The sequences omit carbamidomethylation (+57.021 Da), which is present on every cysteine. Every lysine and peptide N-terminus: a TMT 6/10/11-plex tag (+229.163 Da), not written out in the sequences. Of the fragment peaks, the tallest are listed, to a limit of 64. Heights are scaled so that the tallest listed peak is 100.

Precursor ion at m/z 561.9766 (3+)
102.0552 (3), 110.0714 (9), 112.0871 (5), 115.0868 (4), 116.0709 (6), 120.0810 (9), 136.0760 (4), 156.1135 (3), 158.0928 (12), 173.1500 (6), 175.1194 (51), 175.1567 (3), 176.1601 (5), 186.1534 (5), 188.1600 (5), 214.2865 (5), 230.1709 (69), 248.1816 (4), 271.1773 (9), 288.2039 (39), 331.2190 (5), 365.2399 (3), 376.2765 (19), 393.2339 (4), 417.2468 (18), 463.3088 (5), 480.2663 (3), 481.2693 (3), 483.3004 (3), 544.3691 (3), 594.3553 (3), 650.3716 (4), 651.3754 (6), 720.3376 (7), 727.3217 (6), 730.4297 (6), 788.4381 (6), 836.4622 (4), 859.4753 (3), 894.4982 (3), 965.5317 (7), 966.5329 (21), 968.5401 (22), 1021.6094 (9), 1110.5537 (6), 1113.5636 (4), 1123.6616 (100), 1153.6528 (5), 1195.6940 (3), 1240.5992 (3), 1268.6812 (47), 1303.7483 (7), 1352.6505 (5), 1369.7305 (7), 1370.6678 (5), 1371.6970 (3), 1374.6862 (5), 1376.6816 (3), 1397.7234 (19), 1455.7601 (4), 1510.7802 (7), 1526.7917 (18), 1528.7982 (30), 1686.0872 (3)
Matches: {"TFKEGMDELR": "99%"}
Modifications: only the fixed ones; Elemental formula: C68[13C]8H124N16[15N]2O22S; Mass error: +0.7 ppm; Bond coverage: 6 of 9; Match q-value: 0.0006; From protein: Coiled-coil domain-containing protein 186 (CCDC186, Q7Z3E2); Protein's organism: Homo sapiens; Order not fixed by the main ion series: F2-E4, M6-D7
Fragment ions:
intact tag: 230.1709
y1: 175.1194
y2: 288.2039
y3: 417.2468
y1-NH3: 158.0928
y2-NH3: 271.1773
b5: 1021.6094
immonium F: 120.0810
y6: 720.3376
immonium R-NH3: 112.0871
b1: 331.2190
immonium E: 102.0552

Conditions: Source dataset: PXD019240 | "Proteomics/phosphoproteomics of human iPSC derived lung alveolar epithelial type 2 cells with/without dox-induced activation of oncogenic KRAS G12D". The sample under study is from Homo sapiens. Experimental condition: strain: iPSC line with NKX2-1 GFP and SFTPC tdTomato reporters; material: iPSC-derived alveolar epithelial type 2 cells; genotype: doxycycline-inducible KRAS G12D in AAVS1; extract: whole proteome; tmt mix: doxycycline vs vehicle. The digest was prepared with trypsin. Measured on Q Exactive HF-X. Fragments with a clear isotope pattern were recalculated as singly charged ions.